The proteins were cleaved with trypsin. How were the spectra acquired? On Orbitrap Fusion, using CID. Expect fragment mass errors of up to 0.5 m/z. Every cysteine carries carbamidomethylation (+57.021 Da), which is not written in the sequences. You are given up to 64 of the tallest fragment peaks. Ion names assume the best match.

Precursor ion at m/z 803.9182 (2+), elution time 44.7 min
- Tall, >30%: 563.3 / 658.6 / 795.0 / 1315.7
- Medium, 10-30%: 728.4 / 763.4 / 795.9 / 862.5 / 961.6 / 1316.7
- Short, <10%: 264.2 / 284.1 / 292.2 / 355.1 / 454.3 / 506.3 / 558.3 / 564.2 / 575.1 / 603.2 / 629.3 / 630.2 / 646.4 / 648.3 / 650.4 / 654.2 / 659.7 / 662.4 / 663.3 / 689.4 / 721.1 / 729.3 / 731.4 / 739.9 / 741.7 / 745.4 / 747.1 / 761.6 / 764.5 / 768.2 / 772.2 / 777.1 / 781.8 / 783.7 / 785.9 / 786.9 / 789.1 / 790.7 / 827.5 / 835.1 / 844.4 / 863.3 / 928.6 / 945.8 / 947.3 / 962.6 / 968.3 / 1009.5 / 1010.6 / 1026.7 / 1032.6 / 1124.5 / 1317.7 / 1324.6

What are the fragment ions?
y_5 = 506.3, y_6 = 563.3, y_7 = 662.4, y_8 = 763.4, y_9 = 862.5, y_10 = 961.6, y_11 = 1032.6, y_14 = 1315.7, y_14^2 = 658.6, y_15^2 = 739.9, b_2 = 292.2, b_6 = 646.4, b_5-17 = 558.3, b_6-17 = 629.3, b_7-17 = 728.4, b_8-17 = 827.5, a_2 = 264.2, prec-18^2 = 795.0, y_6 M+1 = 564.2, b_6-17 M+1 = 630.2, b_7-17 M+1 = 729.3, y_8 M+1 = 764.5, y_10 M+1 = 962.6, y_14 M+1 = 1316.7

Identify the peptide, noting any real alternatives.
QYPGEAVVTVGGQSSK (0.99)

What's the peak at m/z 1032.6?
You are looking at y_11 at m/z 1032.6, which corresponds to the last 11 residues (AVVTVGGQSSK), charge 1+.

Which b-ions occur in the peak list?
b2 and b6.